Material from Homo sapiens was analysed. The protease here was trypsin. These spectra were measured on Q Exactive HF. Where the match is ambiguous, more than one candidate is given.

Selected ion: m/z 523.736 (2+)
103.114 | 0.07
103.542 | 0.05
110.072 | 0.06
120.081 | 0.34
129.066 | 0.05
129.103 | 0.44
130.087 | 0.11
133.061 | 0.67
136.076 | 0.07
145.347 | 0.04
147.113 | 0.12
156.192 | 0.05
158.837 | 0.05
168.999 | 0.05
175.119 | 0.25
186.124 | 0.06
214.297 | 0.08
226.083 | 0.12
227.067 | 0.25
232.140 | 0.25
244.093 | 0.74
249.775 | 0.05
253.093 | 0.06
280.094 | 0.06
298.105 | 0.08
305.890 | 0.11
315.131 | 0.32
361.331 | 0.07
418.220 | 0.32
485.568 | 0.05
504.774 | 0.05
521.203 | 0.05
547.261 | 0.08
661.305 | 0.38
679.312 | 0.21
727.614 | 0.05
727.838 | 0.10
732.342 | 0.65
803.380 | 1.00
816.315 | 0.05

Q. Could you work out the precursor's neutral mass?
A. The calculation (m/z − 1.00728) × 2 returns 1045.457 Da.

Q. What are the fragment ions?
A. 175.119 is y1 | 232.140 is y2 | 418.220 is y3 | 547.261 is y4 | 661.305 is y5 | 732.342 is y6 | 803.380 is y7 | 244.093 is b2 | 315.131 is b3 | 226.083 is b2-H2O | 227.067 is b2-NH3 | 298.105 is b3-NH3

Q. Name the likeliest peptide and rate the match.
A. DQAANEWGR
Confidence in the match: very strong, 99%